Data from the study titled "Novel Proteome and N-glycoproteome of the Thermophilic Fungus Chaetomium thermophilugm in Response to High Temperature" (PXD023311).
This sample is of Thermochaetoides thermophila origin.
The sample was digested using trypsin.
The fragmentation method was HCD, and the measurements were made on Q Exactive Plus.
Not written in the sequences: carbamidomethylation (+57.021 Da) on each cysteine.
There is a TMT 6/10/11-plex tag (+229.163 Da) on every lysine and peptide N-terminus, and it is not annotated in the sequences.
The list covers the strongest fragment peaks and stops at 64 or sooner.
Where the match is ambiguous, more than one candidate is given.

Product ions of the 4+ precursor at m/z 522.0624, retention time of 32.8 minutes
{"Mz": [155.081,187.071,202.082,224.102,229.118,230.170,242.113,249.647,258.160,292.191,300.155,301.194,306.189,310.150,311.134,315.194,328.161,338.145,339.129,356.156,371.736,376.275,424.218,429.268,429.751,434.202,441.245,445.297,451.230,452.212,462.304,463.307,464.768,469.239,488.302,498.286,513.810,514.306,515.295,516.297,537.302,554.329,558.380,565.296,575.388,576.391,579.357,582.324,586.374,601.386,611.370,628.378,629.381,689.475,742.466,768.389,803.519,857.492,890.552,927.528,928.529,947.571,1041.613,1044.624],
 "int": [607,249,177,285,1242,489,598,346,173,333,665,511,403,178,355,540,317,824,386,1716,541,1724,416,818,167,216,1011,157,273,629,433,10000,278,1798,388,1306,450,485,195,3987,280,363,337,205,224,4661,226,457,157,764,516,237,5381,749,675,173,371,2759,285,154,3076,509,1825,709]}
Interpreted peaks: 155.081 is int. PG; 187.071 is int. DA; 202.082 is int. SN; 224.102 is int. PGS-18; 229.118 is int. ID; 230.170 is tag ion; 242.113 is int. PGS; 300.155 is int. IDA; 356.156 is int. PGSN; 376.275 is y1; 429.268 is b2; 445.297 is y2-18; 463.307 is y2; 469.239 is int. PGSNL; 488.302 is a3; 498.286 is b3-18; 513.810 is y8-18^2; 514.306 is y8-17^2; 516.297 is b3; 558.380 is y3-18; 576.391 is y3; 579.357 is y9^2; 582.324 is int. PGSNLL; 601.386 is a4; 611.370 is b4-18; 629.381 is b4; 689.475 is y4; 742.466 is b5; 803.519 is y5; 857.492 is b6; 890.552 is y6; 928.529 is b7; 947.571 is y7; 1041.613 is b8; 1044.624 is y8
Putative IDs:
- AQSIIDALPGSNLLSK - firm
Modifications: only the fixed ones
Calculated mass: 2084.2247 Da
Precursor error: -2.0 ppm
Bonds covered: 14 of 15
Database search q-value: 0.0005
Order not shown by the fragments: A1-Q2